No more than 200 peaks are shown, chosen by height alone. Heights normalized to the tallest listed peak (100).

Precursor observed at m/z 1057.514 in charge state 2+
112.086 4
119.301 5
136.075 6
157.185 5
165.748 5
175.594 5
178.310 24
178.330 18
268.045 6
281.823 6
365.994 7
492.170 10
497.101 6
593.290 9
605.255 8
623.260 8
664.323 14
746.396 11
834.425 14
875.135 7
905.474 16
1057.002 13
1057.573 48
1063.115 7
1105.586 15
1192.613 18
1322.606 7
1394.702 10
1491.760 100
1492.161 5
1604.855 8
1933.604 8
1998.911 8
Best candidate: SSGYDLPTTSSIAGLATTTDR
Match confidence: fairly high, 90%
Elemental formula: C88H144N24O36
Explained intensity: 57%
Fragment annotation: y15 = 1491.760, y12 = 1192.613, y9 = 905.474, y11 = 1105.586, y8 = 834.425, y6 = 664.323, y15(2+) = 746.396, b5-H2O = 492.170, y14 = 1394.702, y5 = 593.290, y16 = 1604.855, b6-H2O = 605.255, b6 = 623.260, imm Y = 136.075, imm R-NH3 = 112.086

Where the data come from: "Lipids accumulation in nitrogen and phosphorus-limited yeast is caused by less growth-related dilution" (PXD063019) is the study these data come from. Species in the dataset: Yarrowia lipolytica and Rhodotorula toruloides. Experimental condition: strain: IFO0880; material: cells; method: label-free data-dependent acquisition, Orbitrap Fusion Lumos. Protein digestion was performed with trypsin. Fragmentation was carried out by HCD.